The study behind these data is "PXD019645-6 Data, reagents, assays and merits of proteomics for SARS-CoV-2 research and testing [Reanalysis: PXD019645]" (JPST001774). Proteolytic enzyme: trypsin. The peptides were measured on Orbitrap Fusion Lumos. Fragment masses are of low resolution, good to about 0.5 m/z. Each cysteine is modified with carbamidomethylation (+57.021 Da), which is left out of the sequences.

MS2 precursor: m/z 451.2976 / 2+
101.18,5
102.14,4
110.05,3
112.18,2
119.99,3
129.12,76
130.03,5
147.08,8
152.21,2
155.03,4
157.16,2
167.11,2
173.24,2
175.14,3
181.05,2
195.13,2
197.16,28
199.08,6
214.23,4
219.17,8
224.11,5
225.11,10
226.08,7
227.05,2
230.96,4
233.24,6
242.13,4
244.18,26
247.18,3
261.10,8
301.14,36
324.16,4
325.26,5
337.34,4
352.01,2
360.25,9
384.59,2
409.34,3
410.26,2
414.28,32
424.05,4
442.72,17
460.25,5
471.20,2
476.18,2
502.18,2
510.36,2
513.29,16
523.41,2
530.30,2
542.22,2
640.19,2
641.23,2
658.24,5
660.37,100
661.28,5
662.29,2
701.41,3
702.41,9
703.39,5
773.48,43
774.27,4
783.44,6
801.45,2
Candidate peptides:
- KIFVLGPK | 99%
Modified residues: none | Calculated mass: 900.5797 Da | Precursor mass error: +1.1 ppm | Matched intensity: 64% | Cleavages seen: 7 of 7 | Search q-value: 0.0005 | Observed mass: 900.581 Da
Explained peaks:
y6	660.37
y1-18	129.12
y7	773.48
y3	301.14
y4	414.28
y2	244.18
y5	513.29
b2-17	225.11
y1	147.08
a4	460.25
y6 iso1	661.28
b2-18	224.11
b2	242.13
a2	214.23
imm(F)	119.99
b4-17	471.20